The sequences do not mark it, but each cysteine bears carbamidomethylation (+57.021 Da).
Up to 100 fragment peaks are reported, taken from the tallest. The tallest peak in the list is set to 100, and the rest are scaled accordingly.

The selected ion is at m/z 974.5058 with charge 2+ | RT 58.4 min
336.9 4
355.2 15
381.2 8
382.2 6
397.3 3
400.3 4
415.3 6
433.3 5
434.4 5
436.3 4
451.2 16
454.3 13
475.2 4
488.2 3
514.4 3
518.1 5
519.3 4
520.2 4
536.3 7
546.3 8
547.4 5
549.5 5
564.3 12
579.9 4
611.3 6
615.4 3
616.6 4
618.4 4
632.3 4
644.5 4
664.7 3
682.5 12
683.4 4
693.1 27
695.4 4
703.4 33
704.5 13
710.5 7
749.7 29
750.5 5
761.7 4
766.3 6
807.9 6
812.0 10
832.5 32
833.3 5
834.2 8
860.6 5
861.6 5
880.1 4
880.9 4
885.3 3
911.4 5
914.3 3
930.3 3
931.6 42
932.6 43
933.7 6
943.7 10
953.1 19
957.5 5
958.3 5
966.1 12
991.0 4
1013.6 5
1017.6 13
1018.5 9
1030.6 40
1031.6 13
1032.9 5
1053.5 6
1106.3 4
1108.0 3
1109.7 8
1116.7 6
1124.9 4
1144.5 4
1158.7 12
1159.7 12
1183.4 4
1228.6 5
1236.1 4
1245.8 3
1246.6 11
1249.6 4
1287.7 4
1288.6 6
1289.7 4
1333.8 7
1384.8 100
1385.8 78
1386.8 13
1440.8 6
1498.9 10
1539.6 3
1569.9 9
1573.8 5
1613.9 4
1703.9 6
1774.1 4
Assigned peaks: 488.2 y4; 703.4 y6 +SQ; 832.5 y7 +E; 931.6 y8 +V; 1030.6 y9 +V; 1158.7 y10 +K; 579.9 y10 2+; 1287.7 y11 +E; 1384.8 y12 +P; 693.1 y12 2+; 749.7 y13 2+ +L; 451.2 b4; 564.3 b5 +L; 1017.6 b9; 1116.7 b10 +V; 1245.8 b11 +E; 1573.8 b14 +SQI; 1013.6 y9-NH3; 433.3 b4-H2O; 546.3 b5-H2O; 536.3 a5; 704.5 y6 isotope; 833.3 y7 isotope; 1018.5 b9 isotope; 1031.6 y9 isotope; 1385.8 y12 isotope
Best hit: TSFDLPEKVVESQIEAR - almost certain, 99%
PTMs: none
Elemental formula: C85H138N22O30
Cleavages seen: 10 of 16
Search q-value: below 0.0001

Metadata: Species: Cutibacterium granulosum DSM 20700. Cleavage enzyme: trypsin. Fragmentation by CID; spectra measured on Orbitrap Fusion Lumos. Expect fragment mass errors of up to 0.5 m/z.